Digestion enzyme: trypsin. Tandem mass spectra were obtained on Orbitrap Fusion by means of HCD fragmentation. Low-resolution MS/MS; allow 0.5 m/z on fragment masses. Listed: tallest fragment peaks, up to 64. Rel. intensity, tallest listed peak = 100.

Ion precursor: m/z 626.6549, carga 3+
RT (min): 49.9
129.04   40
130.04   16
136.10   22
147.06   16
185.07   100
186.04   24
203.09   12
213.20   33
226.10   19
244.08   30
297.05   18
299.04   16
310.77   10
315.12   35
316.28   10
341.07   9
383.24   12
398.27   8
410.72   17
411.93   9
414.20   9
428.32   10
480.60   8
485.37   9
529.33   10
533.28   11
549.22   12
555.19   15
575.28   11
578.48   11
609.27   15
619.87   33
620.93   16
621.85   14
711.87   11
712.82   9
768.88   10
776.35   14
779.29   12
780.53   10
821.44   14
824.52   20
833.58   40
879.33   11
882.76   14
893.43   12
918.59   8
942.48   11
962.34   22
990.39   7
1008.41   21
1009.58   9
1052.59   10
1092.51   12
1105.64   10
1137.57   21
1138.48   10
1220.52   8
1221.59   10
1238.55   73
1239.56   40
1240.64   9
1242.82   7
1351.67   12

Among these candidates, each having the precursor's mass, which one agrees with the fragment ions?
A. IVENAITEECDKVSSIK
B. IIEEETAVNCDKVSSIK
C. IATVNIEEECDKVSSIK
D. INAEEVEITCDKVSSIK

(A)
b and y ion matches: 14 for A, 7 for B, 8 for C and 7 for D.

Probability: 0.99
What each peak is: y1 (147.06) | y5 (533.28) | y7 (776.35) | y8 (879.33) | y9 (1008.41) | y10 (1137.57) | y11 (1238.55) | y11++ (619.87) | y12 (1351.67) | y13++ (711.87) | y14++ (768.88) | y15++ (833.58) | y16++ (882.76) | b2 (213.20) | b11++ (609.27) | y1-H2O (129.04) | y9-H2O (990.39) | y11-H2O (1220.52) | y15-H2O++ (824.52) | a2 (185.07) | y9 isotope (1009.58) | y10 isotope (1138.48) | y11 isotope (1239.56)